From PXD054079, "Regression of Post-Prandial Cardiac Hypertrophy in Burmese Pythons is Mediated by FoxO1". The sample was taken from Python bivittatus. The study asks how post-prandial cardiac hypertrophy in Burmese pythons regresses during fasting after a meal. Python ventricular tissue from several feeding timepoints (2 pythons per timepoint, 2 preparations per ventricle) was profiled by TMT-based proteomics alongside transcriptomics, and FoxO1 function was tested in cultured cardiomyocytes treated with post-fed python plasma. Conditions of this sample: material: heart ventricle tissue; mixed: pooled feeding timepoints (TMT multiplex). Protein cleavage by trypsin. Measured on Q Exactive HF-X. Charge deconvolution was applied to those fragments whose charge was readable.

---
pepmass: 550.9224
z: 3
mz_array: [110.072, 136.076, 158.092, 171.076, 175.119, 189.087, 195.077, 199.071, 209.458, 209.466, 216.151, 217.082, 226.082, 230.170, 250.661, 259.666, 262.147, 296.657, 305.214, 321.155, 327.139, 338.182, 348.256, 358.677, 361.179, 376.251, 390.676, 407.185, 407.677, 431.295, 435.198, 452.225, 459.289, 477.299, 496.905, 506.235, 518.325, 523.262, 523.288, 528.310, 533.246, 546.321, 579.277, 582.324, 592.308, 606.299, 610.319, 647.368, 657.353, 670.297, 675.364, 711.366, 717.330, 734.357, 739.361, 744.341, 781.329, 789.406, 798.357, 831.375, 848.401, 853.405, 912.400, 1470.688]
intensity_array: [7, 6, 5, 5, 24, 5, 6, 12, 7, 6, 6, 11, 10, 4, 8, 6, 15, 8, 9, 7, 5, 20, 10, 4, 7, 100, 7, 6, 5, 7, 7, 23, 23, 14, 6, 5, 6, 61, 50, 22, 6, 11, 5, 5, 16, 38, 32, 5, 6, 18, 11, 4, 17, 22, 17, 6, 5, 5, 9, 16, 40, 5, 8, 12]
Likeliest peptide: [+304.2071]-AM[+15.9949]SENQM[+15.9949]ANYR
Confidence in the match: 99%
Chemical formula: C60[13C]7H108N18[15N]2O24S2 | Theoretical neutral mass: 1649.7462 Da | Matched intensity: 72% | Measured neutral mass: 1649.745 Da | Stretches of unproven order: none
Matched peaks: imm. Y = 136.076, y1-NH3 = 158.092, y1 = 175.119, internal-SE-CO = 189.087, internal-SE-H2O = 199.071, internal-SE = 217.082, cleaved tag = 305.214, y2-NH3 = 321.155, y5-NH3^2 = 327.139, y2 = 338.182, a1 = 348.256, b1 = 376.251, y3-NH3 = 435.198, y3 = 452.225, b2-CH4SO = 459.289, y4-NH3 = 506.235, y4 = 523.262, b2 = 523.288, b3-CH4SO = 546.321, a3 = 582.324, b3-H2O = 592.308, y5-CH4SO = 606.299, b3 = 610.319, y5 = 670.297, b4-CH4SO = 675.364, a4 = 711.366, y6-CH4SO = 734.357, b4 = 739.361, y6-NH3 = 781.329, b5-CH4SO = 789.406, y6 = 798.357, y7-CH4SO = 848.401, b5 = 853.405, y7 = 912.400